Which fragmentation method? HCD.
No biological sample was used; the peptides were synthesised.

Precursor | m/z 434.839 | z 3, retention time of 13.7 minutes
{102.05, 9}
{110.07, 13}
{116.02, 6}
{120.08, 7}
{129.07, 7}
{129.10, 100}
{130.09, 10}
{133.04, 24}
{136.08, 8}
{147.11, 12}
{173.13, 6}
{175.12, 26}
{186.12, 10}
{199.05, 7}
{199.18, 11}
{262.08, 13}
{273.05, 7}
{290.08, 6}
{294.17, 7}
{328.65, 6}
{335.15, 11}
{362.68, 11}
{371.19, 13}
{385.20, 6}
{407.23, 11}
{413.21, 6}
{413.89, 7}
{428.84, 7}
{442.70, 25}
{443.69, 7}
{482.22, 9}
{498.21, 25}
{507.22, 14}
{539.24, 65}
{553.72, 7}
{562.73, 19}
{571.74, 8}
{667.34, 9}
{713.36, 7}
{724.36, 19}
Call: C[+57.0215]EEC[+57.0215]GKGFC[+57.0215]R - 0.99
PTMs: carbamidomethylation on C1, carbamidomethylation on C4 and carbamidomethylation on C9; Intensity explained: 55%; Bond coverage: 9 of 9
Annotated peaks: 175.12 [y(1)] | 335.15 [y(2)] | 482.22 [y(3)] | 539.24 [y(4)] | 667.34 [y(5)] | 724.36 [y(6)] | 362.68 [y(6)(2+)] | 442.70 [y(7)(2+)] | 507.22 [y(8)(2+)] | 571.74 [y(9)(2+)] | 290.08 [b(2)] | 498.21 [y(8)-H2O(2+)] | 562.73 [y(9)-H2O(2+)] | 133.04 [a(1)] | 262.08 [a(2)] | 428.84 [precursor-H2O(3+)] | 186.12 [internal GK] | 102.05 [imm. E] | 120.08 [imm. F]